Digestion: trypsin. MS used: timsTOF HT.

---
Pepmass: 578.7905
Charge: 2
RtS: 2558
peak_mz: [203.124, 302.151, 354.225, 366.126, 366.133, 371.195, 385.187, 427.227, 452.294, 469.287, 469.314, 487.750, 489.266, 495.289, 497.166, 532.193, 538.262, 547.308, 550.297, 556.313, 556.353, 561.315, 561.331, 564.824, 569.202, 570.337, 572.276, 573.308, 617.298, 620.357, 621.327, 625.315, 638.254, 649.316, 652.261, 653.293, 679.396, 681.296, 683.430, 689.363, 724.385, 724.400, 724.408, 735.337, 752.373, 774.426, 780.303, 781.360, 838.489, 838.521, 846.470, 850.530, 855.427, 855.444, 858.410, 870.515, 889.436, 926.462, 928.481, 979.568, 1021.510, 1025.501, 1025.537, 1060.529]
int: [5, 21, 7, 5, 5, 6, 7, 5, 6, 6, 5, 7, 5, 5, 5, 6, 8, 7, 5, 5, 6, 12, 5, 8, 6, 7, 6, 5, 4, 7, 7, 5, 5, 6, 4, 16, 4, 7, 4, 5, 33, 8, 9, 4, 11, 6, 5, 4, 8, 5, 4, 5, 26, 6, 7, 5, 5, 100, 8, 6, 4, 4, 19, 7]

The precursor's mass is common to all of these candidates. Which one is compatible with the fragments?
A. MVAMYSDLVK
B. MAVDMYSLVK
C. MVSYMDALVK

Option A.

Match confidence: very strong, 99%
Peak labels: a2 (203.124), b3 (302.151), int. MYSD (497.166), y5 (561.331), y6 (724.385), b7-H2O (780.303), y7 (855.427), y8 (926.462), y9 (1025.537)